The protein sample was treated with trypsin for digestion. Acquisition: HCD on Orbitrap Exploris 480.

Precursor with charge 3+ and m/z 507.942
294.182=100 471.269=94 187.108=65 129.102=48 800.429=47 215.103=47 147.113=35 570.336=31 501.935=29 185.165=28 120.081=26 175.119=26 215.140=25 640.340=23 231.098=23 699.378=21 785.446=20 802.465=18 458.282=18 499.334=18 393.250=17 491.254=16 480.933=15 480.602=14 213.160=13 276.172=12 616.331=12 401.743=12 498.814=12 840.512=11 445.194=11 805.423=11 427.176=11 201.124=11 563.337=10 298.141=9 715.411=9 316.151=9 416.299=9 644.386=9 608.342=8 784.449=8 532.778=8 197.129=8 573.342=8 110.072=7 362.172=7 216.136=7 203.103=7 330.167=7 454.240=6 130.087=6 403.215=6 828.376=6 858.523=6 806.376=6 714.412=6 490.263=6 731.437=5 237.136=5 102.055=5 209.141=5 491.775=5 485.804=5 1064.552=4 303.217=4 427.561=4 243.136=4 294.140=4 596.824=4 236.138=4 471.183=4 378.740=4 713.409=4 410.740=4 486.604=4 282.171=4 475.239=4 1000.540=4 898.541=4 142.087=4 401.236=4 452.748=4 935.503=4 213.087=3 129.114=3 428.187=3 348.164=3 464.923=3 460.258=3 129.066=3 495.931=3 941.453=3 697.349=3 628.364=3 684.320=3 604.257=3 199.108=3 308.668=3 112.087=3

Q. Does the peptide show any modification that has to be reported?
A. Yes, the peptide bears oxidation on M10.

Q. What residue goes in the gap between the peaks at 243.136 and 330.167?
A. Spacing 87.031 -> serine (S), residue mass 87.032.

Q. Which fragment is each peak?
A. 102.055 a1, 112.087 imm. R-NH3, 129.114 imm. R, 175.119 y1, 215.140 a2, 243.136 b2, 282.171 y4++, 303.217 y2, 330.167 b3, 378.740 y7-CH4SO++, 410.740 y7++, 416.299 y3, 464.923 y12+++, 486.604 precursor-CH4SO+++, 499.334 y4-CH4SO, 501.935 precursor-H2O+++, 532.778 y9++, 563.337 y4, 596.824 y10++, 608.342 y11-CH4SO++, 640.340 y11++, 684.320 b6-H2O, 802.465 y7-H2O, 828.376 b8-H2O, 935.503 y8, 941.453 b9-H2O, 1000.540 y9-CH4SO, 1064.552 y9

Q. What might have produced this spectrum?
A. EISKEDSGLM(+15.99)IKR (90%)
Probable co-eluting peptide: DVTEVPAQR [z=2] - 215.103 b2, 316.151 b3, 445.194 b4, 471.269 y4, 570.336 y5, 699.378 y6, 800.429 y7